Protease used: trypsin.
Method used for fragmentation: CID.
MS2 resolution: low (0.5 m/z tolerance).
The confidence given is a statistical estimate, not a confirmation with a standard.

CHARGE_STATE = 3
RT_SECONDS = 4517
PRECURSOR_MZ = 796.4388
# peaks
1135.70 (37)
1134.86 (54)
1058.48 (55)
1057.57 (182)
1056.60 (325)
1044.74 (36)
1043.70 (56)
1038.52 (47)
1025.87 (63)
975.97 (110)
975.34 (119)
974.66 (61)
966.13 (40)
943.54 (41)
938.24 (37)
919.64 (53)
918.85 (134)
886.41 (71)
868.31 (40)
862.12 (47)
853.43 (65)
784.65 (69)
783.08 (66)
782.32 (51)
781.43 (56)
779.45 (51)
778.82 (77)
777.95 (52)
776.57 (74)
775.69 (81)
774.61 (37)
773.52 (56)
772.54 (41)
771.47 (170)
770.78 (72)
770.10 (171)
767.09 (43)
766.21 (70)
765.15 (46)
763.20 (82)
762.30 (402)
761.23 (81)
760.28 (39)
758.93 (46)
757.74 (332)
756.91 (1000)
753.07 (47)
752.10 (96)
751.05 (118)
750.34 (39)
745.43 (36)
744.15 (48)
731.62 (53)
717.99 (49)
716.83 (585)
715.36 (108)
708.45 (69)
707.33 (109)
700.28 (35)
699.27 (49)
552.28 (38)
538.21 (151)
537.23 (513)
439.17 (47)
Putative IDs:
1. GTIPIKYPPVTTFSGYLLYRT, probability 99%
Calculated mass: 2386.2937 Da
Precursor mass error: +0.4 ppm
Intensity explained: 27%
Bond coverage: 6 of 20
Precursor neutral mass: 2386.295 Da
Order not shown by the fragments: G1-Y7, P8-Y16
Peak annotations:
439.17: y3
552.28: y4
773.52: b7
862.12: b16++
918.85: b17++
975.34: b18++
1056.60: b19++
756.91: b20+++
771.47: b15-H2O++ or y20-H2O+++